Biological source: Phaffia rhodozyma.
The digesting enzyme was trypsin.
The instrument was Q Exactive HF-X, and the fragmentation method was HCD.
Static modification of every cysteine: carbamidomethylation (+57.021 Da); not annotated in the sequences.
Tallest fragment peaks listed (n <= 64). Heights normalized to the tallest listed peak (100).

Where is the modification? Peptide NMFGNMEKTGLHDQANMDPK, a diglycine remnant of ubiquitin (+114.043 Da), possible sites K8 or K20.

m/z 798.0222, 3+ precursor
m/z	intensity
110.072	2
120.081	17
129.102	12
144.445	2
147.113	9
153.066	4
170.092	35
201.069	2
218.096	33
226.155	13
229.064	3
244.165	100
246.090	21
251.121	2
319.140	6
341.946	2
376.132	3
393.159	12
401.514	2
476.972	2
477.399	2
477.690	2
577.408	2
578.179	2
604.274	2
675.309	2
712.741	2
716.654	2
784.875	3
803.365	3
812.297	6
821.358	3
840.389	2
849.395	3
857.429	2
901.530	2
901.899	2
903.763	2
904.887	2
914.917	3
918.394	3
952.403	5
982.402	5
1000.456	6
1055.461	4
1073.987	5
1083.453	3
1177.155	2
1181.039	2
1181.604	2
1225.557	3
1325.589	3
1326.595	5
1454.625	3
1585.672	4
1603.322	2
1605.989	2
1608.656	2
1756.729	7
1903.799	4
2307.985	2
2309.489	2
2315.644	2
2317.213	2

The signal assigned to y1 at 147.113, y2 at 244.165 and y12 at 1326.595 is compatible with K8 and not with K20. The location is K8: NMFGNMEK[GG]TGLHDQANMDPK.

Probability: 99%
Ion assignments: 147.113 y1, 244.165 y2, 604.274 y5, 675.309 y6, 803.365 y7, 918.394 y8, 1055.461 y9, 1225.557 y11, 1326.595 y12, 784.875 y13^2+, 849.395 y14^2+, 914.917 y15^2+, 1000.456 y17^2+, 1073.987 y18^2+, 246.090 b2, 393.159 b3, 129.102 y1-H2O, 226.155 y2-H2O, 840.389 y14-H2O^2+, 229.064 b2-NH3, 376.132 b3-NH3, 218.096 a2, 319.140 int. FGN, 110.072 immonium H, 120.081 immonium F